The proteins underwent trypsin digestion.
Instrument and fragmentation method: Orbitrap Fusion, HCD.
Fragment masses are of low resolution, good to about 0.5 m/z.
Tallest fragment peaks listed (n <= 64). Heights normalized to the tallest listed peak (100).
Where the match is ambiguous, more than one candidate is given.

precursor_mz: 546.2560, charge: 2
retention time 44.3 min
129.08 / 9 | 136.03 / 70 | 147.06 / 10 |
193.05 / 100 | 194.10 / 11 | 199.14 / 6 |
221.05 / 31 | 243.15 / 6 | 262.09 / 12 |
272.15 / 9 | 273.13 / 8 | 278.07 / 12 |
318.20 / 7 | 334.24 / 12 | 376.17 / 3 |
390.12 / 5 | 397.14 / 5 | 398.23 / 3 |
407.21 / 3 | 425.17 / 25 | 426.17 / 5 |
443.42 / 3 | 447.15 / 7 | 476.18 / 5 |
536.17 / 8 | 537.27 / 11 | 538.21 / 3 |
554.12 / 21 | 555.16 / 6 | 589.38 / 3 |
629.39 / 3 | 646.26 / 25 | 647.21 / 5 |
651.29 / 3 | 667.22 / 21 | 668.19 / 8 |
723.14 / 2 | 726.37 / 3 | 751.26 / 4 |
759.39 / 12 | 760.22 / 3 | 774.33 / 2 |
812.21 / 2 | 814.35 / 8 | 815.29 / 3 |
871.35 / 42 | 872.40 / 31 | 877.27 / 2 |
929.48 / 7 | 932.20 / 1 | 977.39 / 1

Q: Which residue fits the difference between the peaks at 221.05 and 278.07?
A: A difference of 57.02 is observed; it matches glycine (G), residue mass 57.02.

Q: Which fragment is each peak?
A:
* 129.08 = y1-18
* 136.03 = immonium Y
* 147.06 = y1
* 193.05 = a2
* 221.05 = b2
* 262.09 = y2
* 278.07 = b3
* 334.24 = y5^2
* 397.14 = a4
* 425.17 = y3 or b4
* 536.17 = y4-18
* 537.27 = p-18^2
* 554.12 = y4
* 555.16 = y4 isotope
* 667.22 = b6 or y5
* 814.35 = y6
* 815.29 = y6 isotope
* 871.35 = y7

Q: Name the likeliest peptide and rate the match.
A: GYGFIEYDK (0.99)

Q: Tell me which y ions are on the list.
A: y1, y2, y4, y5, y6 and y7.

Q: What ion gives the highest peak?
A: The peak at m/z 193.05 belongs to a2, i.e. the first 2 residues (GY), charge 1+, minus CO.

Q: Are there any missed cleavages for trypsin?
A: No, none.

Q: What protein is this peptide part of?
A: RRM domain-containing protein (XELAEV_18032548mg, A0A974CQ70), residues 252 to 260 (other genes whose proteins hold it: 1).